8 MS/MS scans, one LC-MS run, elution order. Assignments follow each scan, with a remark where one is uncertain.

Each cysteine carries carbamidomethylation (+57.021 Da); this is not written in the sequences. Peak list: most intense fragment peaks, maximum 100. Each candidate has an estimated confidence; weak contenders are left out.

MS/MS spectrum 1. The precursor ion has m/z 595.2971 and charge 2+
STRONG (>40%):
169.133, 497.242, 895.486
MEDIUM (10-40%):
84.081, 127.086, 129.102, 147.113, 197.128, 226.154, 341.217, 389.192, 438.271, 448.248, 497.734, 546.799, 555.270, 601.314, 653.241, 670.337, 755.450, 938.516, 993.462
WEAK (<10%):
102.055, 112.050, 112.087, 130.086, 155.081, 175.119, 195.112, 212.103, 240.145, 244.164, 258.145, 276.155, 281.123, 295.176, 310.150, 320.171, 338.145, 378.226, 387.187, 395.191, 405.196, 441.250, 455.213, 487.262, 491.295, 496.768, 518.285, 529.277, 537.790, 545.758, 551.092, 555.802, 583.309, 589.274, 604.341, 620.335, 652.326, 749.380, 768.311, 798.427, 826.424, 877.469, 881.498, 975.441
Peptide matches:
* PVPKS[Phospho]PVEEK - very high
Explained peaks: 169.13 = a2 | 497.24 = y8^2 | 895.49 = y8-H3PO4 | 129.10 = y1-H2O | 197.13 = b2 | 601.31 = y5 | 993.46 = y8 | 670.34 = y6-H3PO4 | 448.25 = y8-H3PO4^2 | 226.15 = int(PK) | 84.08 = K-NH3 immonium | 147.11 = y1 | 258.15 = y2-H2O | 276.16 = y2 | 387.19 = y3-H2O | 405.20 = y3 | 491.30 = b5-H3PO4 | 130.09 = y1-NH3 | 975.44 = y8-H2O | 768.31 = y6 | 583.31 = y5-H2O | 589.27 = b5 | 455.21 = int(PVEE) | 798.43 = y7-H3PO4 | 102.06 = E immonium

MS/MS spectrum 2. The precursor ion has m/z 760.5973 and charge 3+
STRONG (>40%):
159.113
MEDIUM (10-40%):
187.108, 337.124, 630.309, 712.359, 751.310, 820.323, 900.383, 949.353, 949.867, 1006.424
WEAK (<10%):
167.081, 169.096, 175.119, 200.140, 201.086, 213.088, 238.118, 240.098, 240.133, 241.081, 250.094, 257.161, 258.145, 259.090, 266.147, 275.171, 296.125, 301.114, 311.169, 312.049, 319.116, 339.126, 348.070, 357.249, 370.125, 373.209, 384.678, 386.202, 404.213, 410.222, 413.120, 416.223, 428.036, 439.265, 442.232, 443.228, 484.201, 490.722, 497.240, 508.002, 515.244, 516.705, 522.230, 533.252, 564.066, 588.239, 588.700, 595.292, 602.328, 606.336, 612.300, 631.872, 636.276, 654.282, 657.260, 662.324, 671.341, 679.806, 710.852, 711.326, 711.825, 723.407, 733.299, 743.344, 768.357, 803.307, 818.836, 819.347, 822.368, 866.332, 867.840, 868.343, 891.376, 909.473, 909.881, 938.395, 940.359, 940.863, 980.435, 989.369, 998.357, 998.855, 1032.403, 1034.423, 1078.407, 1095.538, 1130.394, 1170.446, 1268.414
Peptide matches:
* SVYSDRGGDS[Phospho]PDS[Phospho]S[Phospho]PEEQK - moderate
Explained peaks: 159.11 = a2 | 630.31 = y5 | 187.11 = b2 | 1006.42 = b10-H3PO4 | 258.15 = y2-NH3 | 275.17 = y2 | 386.20 = y3-H2O | 404.21 = y3 | 1078.41 = y9-H3PO4 | 257.16 = y2-H2O | 866.33 = y7-H3PO4 | 515.24 = y4-H2O | 998.86 = y17-H3PO4^2 M+1 | 998.36 = y17-H3PO4^2 | 522.23 = int(YSDR) | 612.30 = y5-H2O | 169.10 = b2-H2O | 822.37 = b8 | 484.20 = int(PEEQ) | 533.25 = y4 | 588.70 = y9^2

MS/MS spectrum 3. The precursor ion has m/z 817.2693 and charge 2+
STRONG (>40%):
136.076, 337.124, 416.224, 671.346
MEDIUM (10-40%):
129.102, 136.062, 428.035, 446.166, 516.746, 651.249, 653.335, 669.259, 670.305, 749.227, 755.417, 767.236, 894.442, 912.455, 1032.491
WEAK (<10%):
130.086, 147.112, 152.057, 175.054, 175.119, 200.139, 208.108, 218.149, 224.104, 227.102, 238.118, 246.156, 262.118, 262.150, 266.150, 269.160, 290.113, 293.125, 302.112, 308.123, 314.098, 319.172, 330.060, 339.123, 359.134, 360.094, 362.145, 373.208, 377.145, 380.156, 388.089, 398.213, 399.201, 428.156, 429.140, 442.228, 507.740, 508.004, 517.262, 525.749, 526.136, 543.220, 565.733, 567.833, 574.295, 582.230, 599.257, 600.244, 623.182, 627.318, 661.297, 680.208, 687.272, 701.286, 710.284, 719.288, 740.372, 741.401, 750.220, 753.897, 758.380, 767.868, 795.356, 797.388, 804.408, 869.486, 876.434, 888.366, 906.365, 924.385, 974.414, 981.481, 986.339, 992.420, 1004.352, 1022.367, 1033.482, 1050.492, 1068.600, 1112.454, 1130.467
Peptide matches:
* SGYS[Phospho]S[Phospho]PGS[Phospho]PGTPGSR - moderate
* S[Phospho]GYSS[Phospho]PGS[Phospho]PGTPGSR - very low
These differ only in where the modification sits.
Explained peaks under the best match: 671.35 = y7 | 416.22 = y4 | 136.08 = Y immonium | 894.44 = y10-H3PO4 | 653.34 = y7-H2O | 388.09 = int(GYS[Phospho]) | 740.37 = y8-H3PO4 | 398.21 = y4-H2O | 175.12 = y1 | 290.11 = b3-H2O | 574.30 = y6 | 992.42 = y10 | 308.12 = b3 | 797.39 = y9-H3PO4 | 974.41 = y10-H2O | 377.15 = b4-H3PO4 | 399.20 = y4-NH3 | 319.17 = y3 | 262.15 = y2

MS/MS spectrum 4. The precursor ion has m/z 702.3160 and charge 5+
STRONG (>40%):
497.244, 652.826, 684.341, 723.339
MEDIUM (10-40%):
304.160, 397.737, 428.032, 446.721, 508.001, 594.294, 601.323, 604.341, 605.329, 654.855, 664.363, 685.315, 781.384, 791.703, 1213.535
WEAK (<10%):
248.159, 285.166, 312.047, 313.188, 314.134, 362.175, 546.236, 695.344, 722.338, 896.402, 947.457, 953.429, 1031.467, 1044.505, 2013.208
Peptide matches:
* AGRPDPEPSEPSKEGQESSDRQPPS[Phospho]PPGPEER via the M+1 peak - high
Explained peaks: 723.34 = b7 | 497.24 = b5 | 684.34 = y6 | 594.29 = b6 | 304.16 = y2 | 781.38 = y7 | 362.18 = b7^2 | 285.17 = b3 | 1044.51 = y10-H3PO4 | 695.34 = a7 | 896.40 = b17^2 | 947.46 = y9-H3PO4 | 314.13 = int(EPS) | 313.19 = int(PSK)

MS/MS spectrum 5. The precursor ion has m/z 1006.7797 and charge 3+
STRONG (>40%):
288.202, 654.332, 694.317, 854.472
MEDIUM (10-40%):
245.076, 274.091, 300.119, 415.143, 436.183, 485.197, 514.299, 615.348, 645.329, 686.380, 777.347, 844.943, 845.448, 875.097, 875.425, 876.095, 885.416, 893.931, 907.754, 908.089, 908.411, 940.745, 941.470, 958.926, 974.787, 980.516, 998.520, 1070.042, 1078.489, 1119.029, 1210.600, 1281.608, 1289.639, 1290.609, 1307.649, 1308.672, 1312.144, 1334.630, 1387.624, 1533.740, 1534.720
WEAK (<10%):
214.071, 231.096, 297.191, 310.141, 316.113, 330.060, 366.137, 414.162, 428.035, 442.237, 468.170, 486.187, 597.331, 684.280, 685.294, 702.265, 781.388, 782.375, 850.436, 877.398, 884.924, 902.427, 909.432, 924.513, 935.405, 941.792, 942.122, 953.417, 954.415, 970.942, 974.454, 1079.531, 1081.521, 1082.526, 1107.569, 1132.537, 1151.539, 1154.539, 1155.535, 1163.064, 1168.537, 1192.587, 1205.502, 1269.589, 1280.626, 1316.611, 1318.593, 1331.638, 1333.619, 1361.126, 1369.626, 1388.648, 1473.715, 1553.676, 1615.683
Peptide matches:
* AQPSDNAPAKGNKSPS[Phospho]PPDGS[Phospho]PAATPEIR via the M+1 peak - moderate
* AQPSDNAPAKGNKS[Phospho]PSPPDGS[Phospho]PAATPEIR via the M+1 peak - very low
* AQPSDNAPAKGNKS[Phospho]PS[Phospho]PPDGSPAATPEIR via the M+1 peak - very low
These differ only in where the modification sits.
Explained peaks under the best match: 854.47 = y8 | 288.20 = y2 | 694.32 = y13^2 | 514.30 = y4 | 645.33 = y13-H3PO4^2 | 980.52 = y10-H3PO4 | 615.35 = y5 | 300.12 = int(PSD) | 485.20 = int(PSDNA) | 1387.62 = y13 | 1078.49 = y10 | 1289.64 = y13-H3PO4 | 777.35 = y15-H3PO4^2 | 686.38 = y6 | 1151.54 = b12 | 297.19 = int(PAK) | 597.33 = y5-H2O | 1369.63 = y13-H2O | 1192.59 = y12-H3PO4 | 310.14 = int(PPD) | 414.16 = int(PSDN) | 884.92 = y17-H3PO4^2 | 1553.68 = y15-H3PO4

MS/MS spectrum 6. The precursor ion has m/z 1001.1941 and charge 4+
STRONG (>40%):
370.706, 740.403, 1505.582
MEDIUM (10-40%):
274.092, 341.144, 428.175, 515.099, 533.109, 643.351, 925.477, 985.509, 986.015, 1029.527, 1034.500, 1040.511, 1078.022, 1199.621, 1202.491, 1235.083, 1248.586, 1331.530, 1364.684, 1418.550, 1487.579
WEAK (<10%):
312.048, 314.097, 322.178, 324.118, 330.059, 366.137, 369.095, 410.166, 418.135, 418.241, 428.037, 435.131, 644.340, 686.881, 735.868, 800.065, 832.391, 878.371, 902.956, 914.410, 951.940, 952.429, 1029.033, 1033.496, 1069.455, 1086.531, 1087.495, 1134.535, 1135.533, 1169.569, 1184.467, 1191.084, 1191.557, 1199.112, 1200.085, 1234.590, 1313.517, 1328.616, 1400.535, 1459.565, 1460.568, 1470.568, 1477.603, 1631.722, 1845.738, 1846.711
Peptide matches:
* EEVDEDRDVDESSPQDSPPSRVS[Phospho]PVQDGQPPQTAAR via the M+2 peak - moderate
* EEVDEDRDVDESSPQDSPPS[Phospho]RVSPVQDGQPPQTAAR via the M+2 peak - very low
These differ only in where the modification sits.
Explained peaks under the best match: 740.40 = y7 | 370.71 = y7^2 | 1505.58 = b13 | 1487.58 = b13-H2O | 341.14 = int(PQD) | 925.48 = y9 | 986.02 = y19-H3PO4^2 M+1 | 1034.50 = y19^2 | 643.35 = y6 | 428.18 = b7-H2O^2 | 1418.55 = b12 | 1202.49 = b10 | 985.51 = y19-H3PO4^2 | 1331.53 = b11 | 1199.62 = y23-H3PO4^2 M+1 | 1364.68 = y13 | 1029.53 = y20-H3PO4^2 M+1 | 1040.51 = y10 | 1078.02 = y20^2 | 1313.52 = b11-H2O | 832.39 = y23^3 | 1135.53 = y21^2 | 1400.54 = b12-H2O | 1029.03 = y20-H3PO4^2 | 322.18 = y6^2 | 1184.47 = b10-H2O | 1086.53 = y21-H3PO4^2 | 418.24 = y4 | 1845.74 = b16 | 1199.11 = y23-H3PO4^2 | 1069.46 = b9-H2O

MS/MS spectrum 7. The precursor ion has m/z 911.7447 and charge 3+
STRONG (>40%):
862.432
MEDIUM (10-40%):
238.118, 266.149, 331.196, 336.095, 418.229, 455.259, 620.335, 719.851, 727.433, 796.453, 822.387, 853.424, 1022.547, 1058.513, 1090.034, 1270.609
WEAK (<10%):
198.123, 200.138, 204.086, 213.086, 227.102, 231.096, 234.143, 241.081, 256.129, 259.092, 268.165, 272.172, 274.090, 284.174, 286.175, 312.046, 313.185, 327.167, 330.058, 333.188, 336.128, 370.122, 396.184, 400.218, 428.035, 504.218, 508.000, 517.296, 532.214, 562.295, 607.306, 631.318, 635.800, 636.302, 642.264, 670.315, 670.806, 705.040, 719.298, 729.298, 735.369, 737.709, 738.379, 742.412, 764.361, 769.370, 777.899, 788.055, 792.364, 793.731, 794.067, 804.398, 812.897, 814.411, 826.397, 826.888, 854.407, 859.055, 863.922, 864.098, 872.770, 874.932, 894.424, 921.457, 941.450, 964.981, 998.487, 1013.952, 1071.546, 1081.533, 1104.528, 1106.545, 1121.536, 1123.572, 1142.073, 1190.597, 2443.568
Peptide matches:
* SAPAS[Phospho]PVQS[Phospho]PAKEAETKS[Phospho]PLVSPSK - high
Explained peaks: 418.23 = y4 | 727.43 = y7 | 331.20 = y3 | 238.12 = b3-H2O | 336.10 = int(PAS[Phospho]) | 796.45 = y8-H3PO4 | 1071.55 = y20-H3PO4^2 | 894.42 = y8 | 313.19 = y3-H2O | 234.14 = y2 | 400.22 = y4-H2O | 532.21 = int(PAS[Phospho]PV) | 327.17 = b4 | 562.30 = y10^2 | 1013.95 = y18-NH3^2 | 396.18 = b5-H3PO4 | 874.93 = y16^2 | 256.13 = b3 | 1123.57 = y10 | 859.06 = y23^3 | 1106.55 = y10-NH3 | 517.30 = y5

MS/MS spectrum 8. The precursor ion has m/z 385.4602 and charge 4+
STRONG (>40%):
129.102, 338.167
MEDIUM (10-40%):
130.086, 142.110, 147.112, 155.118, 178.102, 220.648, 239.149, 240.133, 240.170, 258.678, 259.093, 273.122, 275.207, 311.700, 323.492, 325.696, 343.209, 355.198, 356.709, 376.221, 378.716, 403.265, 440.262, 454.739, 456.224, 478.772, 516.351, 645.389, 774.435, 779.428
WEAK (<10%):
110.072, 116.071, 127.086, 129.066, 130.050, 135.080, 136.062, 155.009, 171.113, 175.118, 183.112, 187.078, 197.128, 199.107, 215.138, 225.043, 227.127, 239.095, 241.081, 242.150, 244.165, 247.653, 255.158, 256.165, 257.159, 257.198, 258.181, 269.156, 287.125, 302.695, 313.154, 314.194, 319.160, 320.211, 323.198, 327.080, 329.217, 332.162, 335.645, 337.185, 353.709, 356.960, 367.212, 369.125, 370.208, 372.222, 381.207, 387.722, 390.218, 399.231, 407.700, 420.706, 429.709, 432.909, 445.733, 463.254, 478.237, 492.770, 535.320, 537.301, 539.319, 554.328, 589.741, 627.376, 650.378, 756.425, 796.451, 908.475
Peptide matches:
* ELKDLLT[Phospho]ELQKK via the M+1 peak - very high
Explained peaks: 129.10 = y1-H2O | 147.11 = y1 | 130.09 = y1-NH3 | 275.21 = y2 | 516.35 = y4 | 403.27 = y3 | 645.39 = y5 | 258.68 = y4^2 | 314.19 = y5-H2O^2 | 215.14 = a2 | 258.18 = y2-NH3 | 257.20 = y2-H2O | 535.32 = y9-H3PO4^2 | 323.20 = y5^2 | 627.38 = y5-H2O

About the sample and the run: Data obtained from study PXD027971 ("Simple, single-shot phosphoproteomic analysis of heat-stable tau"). Species in the dataset: Macaca mulatta and Rattus norvegicus. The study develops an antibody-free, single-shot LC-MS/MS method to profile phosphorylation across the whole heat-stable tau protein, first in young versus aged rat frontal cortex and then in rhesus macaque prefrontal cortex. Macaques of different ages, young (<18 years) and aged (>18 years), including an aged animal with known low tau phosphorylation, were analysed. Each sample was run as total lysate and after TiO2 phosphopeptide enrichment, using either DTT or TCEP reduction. Sample conditions: material: dorsolateral prefrontal cortex; time: 28.6 years of age; age group: aged; extract: heat-stable fraction, TiO2 phosphopeptide enrichment. Protein digestion was performed with trypsin. MS/MS acquired on Q Exactive.